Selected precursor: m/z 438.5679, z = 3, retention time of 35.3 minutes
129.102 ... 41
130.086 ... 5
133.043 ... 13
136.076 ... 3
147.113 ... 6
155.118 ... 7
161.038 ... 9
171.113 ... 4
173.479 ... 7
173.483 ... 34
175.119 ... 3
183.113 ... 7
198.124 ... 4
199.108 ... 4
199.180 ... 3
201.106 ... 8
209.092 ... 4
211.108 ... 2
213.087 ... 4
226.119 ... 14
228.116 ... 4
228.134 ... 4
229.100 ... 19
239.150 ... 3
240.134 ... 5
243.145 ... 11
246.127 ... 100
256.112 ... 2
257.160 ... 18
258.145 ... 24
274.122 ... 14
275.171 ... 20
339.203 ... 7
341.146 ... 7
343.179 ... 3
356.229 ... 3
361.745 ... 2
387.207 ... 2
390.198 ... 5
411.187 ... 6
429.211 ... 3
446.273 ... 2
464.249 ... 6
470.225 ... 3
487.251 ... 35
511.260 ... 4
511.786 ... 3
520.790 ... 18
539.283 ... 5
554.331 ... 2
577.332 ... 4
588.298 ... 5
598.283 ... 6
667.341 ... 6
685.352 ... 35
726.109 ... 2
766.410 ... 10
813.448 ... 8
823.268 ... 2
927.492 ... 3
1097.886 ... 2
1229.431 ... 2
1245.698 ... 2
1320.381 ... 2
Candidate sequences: {"C(+57.02)ILNKPTPDQK": "99%"}
Mods: carbamidomethylation on C1
Molecular formula: C56H96N16O18S
Precursor error: +0.7 ppm
Share of listed intensity explained: 70%
Bonds covered: 10 of 10
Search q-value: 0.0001
Protein: Peptidase M24 domain-containing protein (CHLRE_13g604650v5, A8JAW4)
Position in protein: 197-207
Taxon: Chlamydomonas reinhardtii
Observed mass: 1312.682 Da
Residues whose order the peaks leave open: none
Explained peaks: 129.102 = y1-H2O, 130.086 = y1-NH3, 133.043 = a1, 147.113 = y1, 171.113 = internal-PT-CO, 199.108 = internal-PT, 213.087 = internal-PD, 228.134 = internal-LN, 243.145 = internal-NK, 246.127 = a2, 256.112 = b2-H2O, 257.160 = y2-H2O, 258.145 = y2-NH3, 274.122 = b2, 275.171 = y2, 341.146 = internal-PDQ, 343.179 = y6(2+), 356.229 = internal-LNK, 387.207 = b3, 390.198 = y3, 411.187 = internal-PTPD, 464.249 = y8(2+), 470.225 = y4-NH3, 487.251 = y4, 511.260 = b9-H2O(2+), 511.786 = y9-H2O(2+), 520.790 = y9(2+), 577.332 = y10(2+), 588.298 = y5, 667.341 = y6-H2O, 685.352 = y6, 813.448 = y7, 927.492 = y8

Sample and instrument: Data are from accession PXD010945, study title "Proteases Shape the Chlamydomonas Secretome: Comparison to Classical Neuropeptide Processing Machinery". The sample was taken from Chlamydomonas reinhardtii. Recorded for this sample: material: soluble secretome of mating gametes; extract: SDS-PAGE gel slice, tryptic digest. The peptides result from digestion with trypsin. The fragmentation method was HCD, and the measurements were made on Orbitrap Fusion.